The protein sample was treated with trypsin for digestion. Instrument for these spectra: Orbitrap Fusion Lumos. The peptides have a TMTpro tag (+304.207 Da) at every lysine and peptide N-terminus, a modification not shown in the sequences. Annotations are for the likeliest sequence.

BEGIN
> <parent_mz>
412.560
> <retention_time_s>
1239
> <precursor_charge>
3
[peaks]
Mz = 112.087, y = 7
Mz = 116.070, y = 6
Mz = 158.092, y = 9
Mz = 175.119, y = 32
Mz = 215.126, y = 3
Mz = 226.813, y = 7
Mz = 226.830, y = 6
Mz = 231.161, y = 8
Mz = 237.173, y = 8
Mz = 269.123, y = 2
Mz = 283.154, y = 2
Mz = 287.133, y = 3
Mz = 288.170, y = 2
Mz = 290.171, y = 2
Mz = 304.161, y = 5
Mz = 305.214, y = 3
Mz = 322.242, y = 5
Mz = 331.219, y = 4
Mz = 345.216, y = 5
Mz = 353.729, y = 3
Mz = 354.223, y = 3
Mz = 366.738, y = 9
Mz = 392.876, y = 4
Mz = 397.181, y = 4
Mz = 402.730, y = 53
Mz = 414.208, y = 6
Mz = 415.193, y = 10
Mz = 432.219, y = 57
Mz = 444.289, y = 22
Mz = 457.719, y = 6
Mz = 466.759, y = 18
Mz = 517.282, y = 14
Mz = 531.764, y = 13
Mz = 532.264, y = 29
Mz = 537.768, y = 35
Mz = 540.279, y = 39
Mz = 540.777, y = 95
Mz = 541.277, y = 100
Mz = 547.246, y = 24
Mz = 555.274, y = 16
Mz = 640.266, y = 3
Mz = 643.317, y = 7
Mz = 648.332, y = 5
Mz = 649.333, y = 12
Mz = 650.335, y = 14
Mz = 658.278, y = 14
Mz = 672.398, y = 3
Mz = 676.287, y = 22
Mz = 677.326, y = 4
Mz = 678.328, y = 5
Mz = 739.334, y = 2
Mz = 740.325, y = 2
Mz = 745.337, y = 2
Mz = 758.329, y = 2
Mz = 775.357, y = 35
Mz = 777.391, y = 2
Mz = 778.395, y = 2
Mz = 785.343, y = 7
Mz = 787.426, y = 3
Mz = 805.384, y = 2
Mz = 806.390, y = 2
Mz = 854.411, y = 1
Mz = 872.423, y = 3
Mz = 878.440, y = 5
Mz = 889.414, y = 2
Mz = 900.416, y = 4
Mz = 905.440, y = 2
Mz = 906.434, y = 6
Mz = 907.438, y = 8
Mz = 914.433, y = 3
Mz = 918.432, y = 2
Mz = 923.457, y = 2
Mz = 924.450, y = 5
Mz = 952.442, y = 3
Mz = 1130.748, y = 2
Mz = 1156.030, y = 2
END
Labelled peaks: 175.119 = y1 +R | 304.161 = y2 +E | 432.219 = y3 +Q | 547.246 = y4 +D | 676.287 = y5 +E | 775.357 = y6 +V | 231.161 = b1^2+ +R | 345.216 = b3^2+ +VE | 402.730 = b4^2+ +D | 466.759 = b5^2+ +Q | 158.092 = y1-NH3 | 287.133 = y2-NH3 | 414.208 = y3-H2O | 415.193 = y3-NH3 | 658.278 = y5-H2O | 758.329 = y6-NH3 | 672.398 = b3-NH3 | 787.426 = b4-NH3 | 112.087 = Imm-R-NH3 | 305.214 = intact tag
Best match: RVEDQER
Match probability: 99%
Modifications: only the fixed ones
Bonds covered: 6 of 6
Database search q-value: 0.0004
Stretches of unproven order: none